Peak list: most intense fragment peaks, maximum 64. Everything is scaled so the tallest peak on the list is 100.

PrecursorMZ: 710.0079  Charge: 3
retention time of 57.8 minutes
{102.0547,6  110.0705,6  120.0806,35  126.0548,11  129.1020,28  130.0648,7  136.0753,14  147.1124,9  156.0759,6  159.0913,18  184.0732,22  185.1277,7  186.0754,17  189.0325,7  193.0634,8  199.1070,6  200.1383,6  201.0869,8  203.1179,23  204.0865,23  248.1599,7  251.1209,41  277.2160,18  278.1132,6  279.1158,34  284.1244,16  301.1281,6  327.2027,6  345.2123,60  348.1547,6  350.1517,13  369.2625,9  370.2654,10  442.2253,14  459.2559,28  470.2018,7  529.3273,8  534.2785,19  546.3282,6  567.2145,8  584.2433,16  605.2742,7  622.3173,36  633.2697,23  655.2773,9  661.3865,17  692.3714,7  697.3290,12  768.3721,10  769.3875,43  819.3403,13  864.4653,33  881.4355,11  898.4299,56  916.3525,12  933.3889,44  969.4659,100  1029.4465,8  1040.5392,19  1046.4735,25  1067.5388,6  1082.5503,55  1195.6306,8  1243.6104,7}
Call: FMAPDAWNILAEFYNPTK - 99%
PTMs: none; Calculated mass: 2127.0135 Da; Explained intensity: 70%; Cleavages seen: 14 of 17; Protein match: Bifunctional 3'-phosphoadenosine 5'-phosphosulfate synthase-like (LOC103517628, A0A3Q0JAI0); Organism: Diaphorina citri; Precursor neutral mass: 2127.002 Da; Stretches of unproven order: F1-M2, P4-A6
Peak identities:
102.0547  Imm-E
120.0806  Imm-F
129.1020  y1-H2O
136.0753  Imm-Y
147.1124  y1
159.0913  Imm-W
185.1277  internal LA
199.1070  internal PT
201.0869  internal AE
248.1599  y2
251.1209  a2
278.1132  internal YN
279.1158  b2
284.1244  internal APD
301.1281  internal WN
327.2027  y3-H2O
345.2123  y3
348.1547  internal AEF
350.1517  b3
442.2253  y4-NH3
459.2559  y4
470.2018  internal PDAW
584.2433  internal PDAWN
605.2742  a6
622.3173  y5
633.2697  b6
697.3290  internal PDAWNI
769.3875  y6
819.3403  b7
898.4299  y7
933.3889  b8
969.4659  y8
1029.4465  b9-NH3
1046.4735  b9
1082.5503  y9
1195.6306  y10

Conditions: The analysed material came from Diaphorina citri. Peptides extracted with phenol, chloroform/methanol or TCA/acetone methods, separated by centrifugal ultrafiltration, desalted, and analysed by high-resolution LC-MS/MS on an Orbitrap Fusion Lumos. The peptides went into the measurement without being digested by a protease. Spectra were acquired on Orbitrap Fusion Lumos.